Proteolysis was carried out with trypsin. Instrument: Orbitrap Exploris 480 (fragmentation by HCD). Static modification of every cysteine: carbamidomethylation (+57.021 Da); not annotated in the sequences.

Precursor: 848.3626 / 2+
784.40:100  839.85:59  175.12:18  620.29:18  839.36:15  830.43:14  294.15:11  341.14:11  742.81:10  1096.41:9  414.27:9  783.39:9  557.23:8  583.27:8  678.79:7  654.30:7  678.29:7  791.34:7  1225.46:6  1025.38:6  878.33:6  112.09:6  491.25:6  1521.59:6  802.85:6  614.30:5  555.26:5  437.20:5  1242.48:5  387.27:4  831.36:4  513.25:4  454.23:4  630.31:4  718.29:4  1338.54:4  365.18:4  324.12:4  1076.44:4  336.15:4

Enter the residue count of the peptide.
13 residues long.

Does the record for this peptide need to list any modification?
No, there is none to report.

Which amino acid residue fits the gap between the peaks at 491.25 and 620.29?
Gap 129.04: glutamate (E), residue mass 129.04.

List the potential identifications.
NPEIEAFCDECRR [99%]

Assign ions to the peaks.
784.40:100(none)  839.85:59(parent-NH3++)  175.12:18(y1)  620.29:18(y4)  839.36:15(parent-H2O++)  830.43:14(none)  294.15:11(none)  341.14:11(b3)  742.81:10(y11++)  1096.41:9(y8-NH3)  414.27:9(none)  783.39:9(none)  557.23:8(y8++)  583.27:8(b5)  678.79:7(y10++ 13C)  654.30:7(b6)  678.29:7(y10++)  791.34:7(y12++)  1225.46:6(y9-NH3)  1025.38:6(y7-NH3)  878.33:6(y6-NH3)  112.09:6(Imm-R-NH3)  491.25:6(y3)  1521.59:6(b12)  802.85:6(none)  614.30:5(none)  555.26:5(none)  437.20:5(b4-NH3)  1242.48:5(y9)  387.27:4(none)  831.36:4(none)  513.25:4(none)  454.23:4(b4)  630.31:4(none)  718.29:4(y5-NH3)  1338.54:4(y10-NH3)  365.18:4(none)  324.12:4(b3-NH3)  1076.44:4(b9)  336.15:4(none)

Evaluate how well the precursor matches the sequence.
Error in ppm: -2.0 (calculated m/z 848.3643).

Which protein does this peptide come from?
Leucine--tRNA ligase 2 (leuS2, Q1MA25, Rhizobium johnstonii), residues 281 to 293 (other genes whose proteins hold it: 1).

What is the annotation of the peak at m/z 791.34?
The peak at m/z 791.34 comes from y12++, that is, the last 12 residues (PEIEAFCDECRR), charge 2+.